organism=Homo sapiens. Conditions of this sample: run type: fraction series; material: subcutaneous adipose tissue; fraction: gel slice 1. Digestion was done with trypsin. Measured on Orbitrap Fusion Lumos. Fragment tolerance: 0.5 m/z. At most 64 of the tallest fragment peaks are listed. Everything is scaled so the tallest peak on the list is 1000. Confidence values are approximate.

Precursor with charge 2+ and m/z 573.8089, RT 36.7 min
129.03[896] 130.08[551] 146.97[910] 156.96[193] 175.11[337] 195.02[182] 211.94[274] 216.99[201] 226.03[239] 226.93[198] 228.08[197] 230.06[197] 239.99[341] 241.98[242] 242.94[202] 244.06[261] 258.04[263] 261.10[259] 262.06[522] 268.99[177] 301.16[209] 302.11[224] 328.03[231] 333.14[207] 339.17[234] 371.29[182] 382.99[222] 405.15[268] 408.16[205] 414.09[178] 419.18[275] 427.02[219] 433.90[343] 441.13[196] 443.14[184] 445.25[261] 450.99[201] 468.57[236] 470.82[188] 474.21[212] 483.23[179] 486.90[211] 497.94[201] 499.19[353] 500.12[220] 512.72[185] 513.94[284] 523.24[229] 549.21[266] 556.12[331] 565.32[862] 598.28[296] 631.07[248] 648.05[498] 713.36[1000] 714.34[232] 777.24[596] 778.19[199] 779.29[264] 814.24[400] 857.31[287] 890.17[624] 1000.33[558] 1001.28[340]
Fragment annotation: y1 +K at 146.97, y2 +D at 262.06, y3 +A at 333.14, y4 +T at 433.90, y5 +D at 549.21, y6 +V at 648.05, y8^2 +QL at 445.25, b2 +RT at 258.04, b4 +QL at 499.19, b5 +V at 598.28, b6 +D at 713.36, b7 +T at 814.24, b9 +AD at 1000.33, y2-18 at 244.06, b2-18 at 239.99, a1 at 129.03, a2 at 230.06, b6 iso1 at 714.34, b9 iso1 at 1001.28
Proposed sequence: RTQLVDTADK
Chance of being right: 98%
PTMs: none
Molecular formula: C47H83N15O18
Theoretical neutral mass: 1145.6041 Da
Precursor error: -0.7 ppm
Intensity explained: 41%
Species: Homo sapiens
Neutral mass: 1145.603 Da